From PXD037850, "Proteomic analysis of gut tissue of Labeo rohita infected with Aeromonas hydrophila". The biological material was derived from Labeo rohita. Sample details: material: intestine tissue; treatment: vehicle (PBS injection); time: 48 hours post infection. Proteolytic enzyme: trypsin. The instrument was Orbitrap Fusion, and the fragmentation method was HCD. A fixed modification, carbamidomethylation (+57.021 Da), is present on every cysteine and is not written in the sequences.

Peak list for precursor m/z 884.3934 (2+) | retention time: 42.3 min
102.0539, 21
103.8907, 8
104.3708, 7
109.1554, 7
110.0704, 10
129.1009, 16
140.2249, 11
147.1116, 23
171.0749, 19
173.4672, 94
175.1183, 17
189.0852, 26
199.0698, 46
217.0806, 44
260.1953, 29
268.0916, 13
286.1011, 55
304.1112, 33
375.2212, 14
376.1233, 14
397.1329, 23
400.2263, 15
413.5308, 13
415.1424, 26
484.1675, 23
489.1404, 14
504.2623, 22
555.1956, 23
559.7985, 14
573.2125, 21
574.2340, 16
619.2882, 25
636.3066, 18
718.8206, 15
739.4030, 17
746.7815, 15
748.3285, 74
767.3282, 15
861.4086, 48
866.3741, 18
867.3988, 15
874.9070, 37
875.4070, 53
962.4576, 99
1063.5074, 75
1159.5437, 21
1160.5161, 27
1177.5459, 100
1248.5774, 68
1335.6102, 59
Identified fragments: 147.11 y1 +K, 260.20 y2 +I, 375.22 y3 +D, 504.26 y4 +E, 619.29 y5 +D, 748.33 y6 +E, 861.41 y7 +I, 962.46 y8 +T, 1063.51 y9 +T, 1177.55 y10 +N, 1248.58 y11 +A, 1335.61 y12 +S, 217.08 b2 +ES, 304.11 b3 +S, 129.10 y1-H2O, 1159.54 y10-H2O, 1160.52 y10-NH3, 199.07 b2-H2O, 286.10 b3-H2O, 415.14 b4-H2O, 573.21 b6-H2O, 102.05 a1, 189.09 a2, 489.14 int EDED
Candidates:
  ESSESANTTIEDEDIK	0.99
Formula: C70H114N18O35
Calculated mass: 1766.7694 Da
Precursor error: +1.6 ppm
Share of listed intensity explained: 65%
Backbone bonds with an ion: 14 of 15
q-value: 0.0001
Measured neutral mass: 1766.772 Da